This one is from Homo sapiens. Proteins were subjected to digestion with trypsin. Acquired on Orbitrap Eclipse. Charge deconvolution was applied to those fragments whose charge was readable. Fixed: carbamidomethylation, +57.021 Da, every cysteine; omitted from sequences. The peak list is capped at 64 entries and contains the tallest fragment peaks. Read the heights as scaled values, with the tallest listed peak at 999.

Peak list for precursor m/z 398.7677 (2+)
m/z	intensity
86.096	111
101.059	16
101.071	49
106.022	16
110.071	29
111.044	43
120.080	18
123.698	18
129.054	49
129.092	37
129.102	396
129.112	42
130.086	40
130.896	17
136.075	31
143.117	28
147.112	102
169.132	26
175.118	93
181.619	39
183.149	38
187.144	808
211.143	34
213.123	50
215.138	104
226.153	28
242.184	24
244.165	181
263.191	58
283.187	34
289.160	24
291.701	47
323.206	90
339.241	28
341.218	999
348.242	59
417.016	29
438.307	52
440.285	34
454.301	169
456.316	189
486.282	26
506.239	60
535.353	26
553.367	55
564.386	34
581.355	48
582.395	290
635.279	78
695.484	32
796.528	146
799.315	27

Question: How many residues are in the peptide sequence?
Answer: Its length is 7 residues.

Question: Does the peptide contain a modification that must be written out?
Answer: No, nothing to report.

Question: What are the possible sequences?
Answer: TLKLPPK (almost certain)

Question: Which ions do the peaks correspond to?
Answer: 86.096 [imm L/I]; 129.102 [y1-H2O]; 130.086 [y1-NH3]; 147.112 [y1]; 183.149 [int LP-CO]; 187.144 [a2]; 211.143 [int LP]; 215.138 [b2]; 226.153 [y2-H2O]; 242.184 [int LK]; 244.165 [y2]; 283.187 [y5-NH3++]; 291.701 [y5++]; 323.206 [y3-H2O]; 341.218 [y3]; 348.242 [y6++]; 438.307 [b4-H2O]; 454.301 [y4]; 456.316 [b4]; 535.353 [b5-H2O]; 553.367 [b5]; 582.395 [y5]; 695.484 [y6]; 796.528 [precursor]

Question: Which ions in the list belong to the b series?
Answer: b2, b4 and b5.

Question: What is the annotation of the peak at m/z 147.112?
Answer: The annotation at m/z 147.112 is y1, which stands for the last residue (K), charge 1+.

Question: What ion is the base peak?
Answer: The ion observed at m/z 341.218 is y3. It represents the last 3 residues (PPK), charge 1+.

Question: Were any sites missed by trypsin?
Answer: 1 (after K3).